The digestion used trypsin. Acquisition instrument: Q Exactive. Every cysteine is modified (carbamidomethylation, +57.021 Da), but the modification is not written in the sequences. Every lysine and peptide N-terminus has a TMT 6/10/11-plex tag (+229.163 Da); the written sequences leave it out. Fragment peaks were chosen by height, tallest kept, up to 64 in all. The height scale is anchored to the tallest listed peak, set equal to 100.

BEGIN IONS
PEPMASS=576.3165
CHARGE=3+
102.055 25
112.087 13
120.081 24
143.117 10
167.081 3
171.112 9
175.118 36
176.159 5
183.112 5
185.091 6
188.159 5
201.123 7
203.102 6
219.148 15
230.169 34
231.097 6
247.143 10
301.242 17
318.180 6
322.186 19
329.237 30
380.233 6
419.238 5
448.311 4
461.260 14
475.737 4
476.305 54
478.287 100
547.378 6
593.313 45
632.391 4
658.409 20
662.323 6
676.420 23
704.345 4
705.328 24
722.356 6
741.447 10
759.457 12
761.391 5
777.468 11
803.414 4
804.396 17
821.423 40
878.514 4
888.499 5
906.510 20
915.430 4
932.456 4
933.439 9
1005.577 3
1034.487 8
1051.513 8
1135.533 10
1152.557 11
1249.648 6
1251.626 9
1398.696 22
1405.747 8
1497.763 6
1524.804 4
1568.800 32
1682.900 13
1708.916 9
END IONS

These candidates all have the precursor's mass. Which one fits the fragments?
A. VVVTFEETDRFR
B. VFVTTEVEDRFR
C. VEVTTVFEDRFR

Choice B (VFVTTEVEDRFR).

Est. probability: 99%
Fragment assignments: 478.287 (y3); 476.305 (b2); 593.313 (y4); 821.423 (y6); 175.118 (y1); 230.169 (whole tag); 329.237 (b1); 102.055 (E immonium); 705.328 (y5-NH3); 120.081 (F immonium); 676.420 (b4); 1398.696 (y11); 906.510 (b6); 658.409 (b4-H2O); 322.186 (y2); 804.396 (y6-NH3); 301.242 (a1); 219.148 (int(FV-CO)); 461.260 (y3-NH3); 112.087 (R-NH3 immonium); 759.457 (b5-H2O); 1152.557 (y9); 777.468 (b5); 1135.533 (y9-NH3); 247.143 (int(FV)); 1251.626 (y10); 933.439 (y7-NH3); 1405.747 (b10); 1034.487 (y8-NH3); 1051.513 (y8); 201.123 (int(VT)); 547.378 (a3); 722.356 (y5); 203.102 (int(TT)); 1249.648 (b9); 185.091 (int(TT-H2O)); 231.097 (int(TE)); 888.499 (b6-H2O); 183.112 (int(VT-H2O)); 803.414 (y6-H2O); 932.456 (y7-H2O); 448.311 (a2); 878.514 (a6); 475.737 (y7++); 704.345 (y5-H2O); 1005.577 (b7)